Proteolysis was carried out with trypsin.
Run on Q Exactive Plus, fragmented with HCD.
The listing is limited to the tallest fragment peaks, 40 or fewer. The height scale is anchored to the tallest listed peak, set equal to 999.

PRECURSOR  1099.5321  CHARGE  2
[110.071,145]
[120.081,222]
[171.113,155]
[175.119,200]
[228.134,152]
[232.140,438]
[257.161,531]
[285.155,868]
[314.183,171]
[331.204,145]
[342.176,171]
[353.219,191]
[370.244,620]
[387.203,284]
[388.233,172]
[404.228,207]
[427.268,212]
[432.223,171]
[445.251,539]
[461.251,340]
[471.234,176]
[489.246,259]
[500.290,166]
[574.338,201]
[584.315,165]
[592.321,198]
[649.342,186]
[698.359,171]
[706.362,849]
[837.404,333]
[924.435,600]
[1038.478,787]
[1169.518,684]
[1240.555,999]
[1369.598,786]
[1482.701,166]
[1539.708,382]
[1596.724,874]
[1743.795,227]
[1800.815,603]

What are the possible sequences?
IGGGIGFGGLEAMNSMGGFGGVGR, probability 99%

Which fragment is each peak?
1240.555 -> y13 | 1596.724 -> y17 | 285.155 -> b4 | 706.362 -> y8 | 1038.478 -> y11 | 1369.598 -> y14 | 1169.518 -> y12 | 1800.815 -> y19 | 924.435 -> y10 | 445.251 -> y5 | 257.161 -> a4 | 232.140 -> y2 | 1539.708 -> y16 | 837.404 -> y9 | 1743.795 -> y18 | 120.081 -> Imm-F | 175.119 -> y1 | 592.321 -> y6 | 649.342 -> y7 | 388.233 -> y4 | 314.183 -> y3-17 | 698.359 -> b9-18 | 584.315 -> b7-18 | 171.113 -> b2 | 228.134 -> b3

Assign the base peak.
The ion y13 gives the peak at m/z 1240.555; it corresponds to the last 13 residues (AMNSMGGFGGVGR), charge 1+.

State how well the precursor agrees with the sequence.
Theory gives m/z 1099.5277; the error is then +4.0 ppm.